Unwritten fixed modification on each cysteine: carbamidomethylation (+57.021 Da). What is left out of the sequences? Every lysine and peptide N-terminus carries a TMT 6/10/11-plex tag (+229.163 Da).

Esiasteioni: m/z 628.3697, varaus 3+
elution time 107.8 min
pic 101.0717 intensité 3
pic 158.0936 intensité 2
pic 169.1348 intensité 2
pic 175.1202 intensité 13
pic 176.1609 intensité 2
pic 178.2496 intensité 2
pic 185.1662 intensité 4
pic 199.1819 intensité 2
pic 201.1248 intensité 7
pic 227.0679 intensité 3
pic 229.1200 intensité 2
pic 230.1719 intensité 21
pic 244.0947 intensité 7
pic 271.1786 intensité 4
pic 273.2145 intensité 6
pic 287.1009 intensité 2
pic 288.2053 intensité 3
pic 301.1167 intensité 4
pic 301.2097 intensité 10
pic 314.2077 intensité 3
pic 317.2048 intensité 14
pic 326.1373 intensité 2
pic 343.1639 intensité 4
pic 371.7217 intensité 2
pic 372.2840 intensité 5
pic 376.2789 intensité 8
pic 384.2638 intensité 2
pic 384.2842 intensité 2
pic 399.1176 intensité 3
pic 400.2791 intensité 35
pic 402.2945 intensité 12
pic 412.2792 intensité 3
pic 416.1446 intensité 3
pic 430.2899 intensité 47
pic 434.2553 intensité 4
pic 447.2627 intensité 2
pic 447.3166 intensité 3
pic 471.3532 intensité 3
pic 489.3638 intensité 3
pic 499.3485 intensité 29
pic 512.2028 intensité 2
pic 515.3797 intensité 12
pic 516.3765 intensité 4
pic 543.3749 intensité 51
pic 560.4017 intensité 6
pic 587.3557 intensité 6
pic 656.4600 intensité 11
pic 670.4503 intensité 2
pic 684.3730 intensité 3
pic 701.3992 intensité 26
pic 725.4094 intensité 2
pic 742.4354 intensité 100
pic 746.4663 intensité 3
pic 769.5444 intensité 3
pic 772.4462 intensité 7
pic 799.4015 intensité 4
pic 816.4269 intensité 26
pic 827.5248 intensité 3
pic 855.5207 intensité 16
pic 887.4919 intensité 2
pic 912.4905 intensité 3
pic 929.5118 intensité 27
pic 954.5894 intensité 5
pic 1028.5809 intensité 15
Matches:
1. AVVQDIVLDNGELLR, 99%
Modified residues: only the fixed ones
Mass error: +7.7 ppm
Share of listed intensity explained: 64%
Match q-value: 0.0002
From protein: PRC-barrel domain-containing protein (Dhaf_3061, B8G023)
Position in protein: 225-239
Taxon: Desulfitobacterium hafniense
Measured neutral mass: 1882.087 Da
Stretches of unproven order: Q4-D5, G11-L13
Annotated peaks: [(175.1202, "y1+"), (288.2053, "y2+"), (587.3557, "y5+"), (701.3992, "y6+"), (816.4269, "y7+"), (929.5118, "y8+"), (1028.5809, "y9+"), (301.2097, "b1+"), (400.2791, "b2+"), (499.3485, "b3+"), (742.4354, "b5+"), (855.5207, "b6+"), (954.5894, "b7+"), (158.0936, "y1-NH3+"), (271.1786, "y2-NH3+"), (384.2638, "y3-NH3+"), (684.3730, "y6-NH3+"), (799.4015, "y7-NH3+"), (912.4905, "y8-NH3+"), (725.4094, "b5-NH3+"), (273.2145, "a1+"), (372.2840, "a2+"), (471.3532, "a3+"), (827.5248, "a6+"), (201.1248, "int(DI-CO)"), (229.1200, "int(DI)"), (244.0947, "int(QD)"), (287.1009, "int(DNG)"), (301.1167, "int(NGE)"), (343.1639, "int(VQD)"), (416.1446, "int(DNGE)"), (101.0717, "immonium Q"), (230.1719, "intact tag")]

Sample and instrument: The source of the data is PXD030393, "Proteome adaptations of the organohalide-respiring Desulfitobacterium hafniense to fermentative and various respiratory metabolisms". organism=Desulfitobacterium hafniense DCB-2. Sample conditions: strain: DCB-2; material: cells; extract: OFF-Gel peptide fraction; fraction: 01. The protein sample was treated with trypsin for digestion. Run on Orbitrap Fusion Lumos, fragmented with HCD.